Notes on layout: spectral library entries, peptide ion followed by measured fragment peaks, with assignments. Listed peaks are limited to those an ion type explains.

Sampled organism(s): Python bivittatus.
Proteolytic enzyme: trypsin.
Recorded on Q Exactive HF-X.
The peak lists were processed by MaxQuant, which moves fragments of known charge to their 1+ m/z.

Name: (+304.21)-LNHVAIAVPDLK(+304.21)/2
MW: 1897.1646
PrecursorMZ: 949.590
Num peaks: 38
110.072 25 immonium H
252.109 24 internal-NH
305.214 122 cleaved tag
351.177 24 internal-NHV
390.303 61 a1
418.298 193 b1
422.214 26 internal-NHVA
451.320 259 y1
504.347 19 a2
532.341 188 b2
564.404 376 y2
641.405 132 a3
669.400 458 b3
679.432 39 y3
740.474 130 a4
758.473 18 y4-H2O
768.469 428 b4
776.484 999 y4
822.479 23 b5-NH3
839.506 416 b5
875.552 188 y5
924.594 68 a6
935.565 28 b6-NH3
946.590 194 y6
952.590 384 b6
1006.601 29 b7-NH3
1023.627 475 b7
1059.673 93 y7
1094.703 39 a8
1105.670 33 b8-NH3
1122.695 435 b8
1130.710 190 y8
1229.779 54 y9
1334.774 94 b10
1366.837 32 y10
1447.861 28 b11
1480.880 33 y11
1898.176 618 p
Reliability: near certain

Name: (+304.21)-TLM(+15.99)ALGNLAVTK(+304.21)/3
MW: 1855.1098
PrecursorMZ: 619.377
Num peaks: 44
143.118 26 internal-LG-CO
157.133 27 internal-AL-CO
171.113 24 internal-LG
172.072 41 internal-GN
183.113 13 internal-VT-H2O
185.128 45 internal-AL
200.139 30 internal-NL-CO
201.123 19 internal-VT
228.134 37 internal-NL
285.156 94 internal-LGN
299.171 17 internal-NLA
305.214 44 cleaved tag
356.192 32 internal-ALGN
406.262 47 b1
451.320 327 y1
501.335 16 b2-H2O
519.346 160 b2
534.357 14 y2-H2O
552.367 682 y2
602.383 46 b3-CH4SO
633.426 21 y3-H2O
648.370 20 b3-H2O
651.436 430 y3
666.381 669 b3
673.420 97 b4-CH4SO
704.462 14 y4-H2O
709.424 40 a4
722.473 353 y4
737.418 999 b4
786.504 61 b5-CH4SO
822.508 42 a5
835.557 31 y5
843.527 53 b6-CH4SO
850.502 280 b5
907.523 242 b6
957.568 92 b7-CH4SO
993.571 19 a7
1003.552 23 b7-H2O
1006.620 21 y7
1021.566 278 b7
1070.653 209 b8-CH4SO
1117.626 23 b8-NH3
1134.650 519 b8
1188.660 49 b9-NH3
Reliability: near certain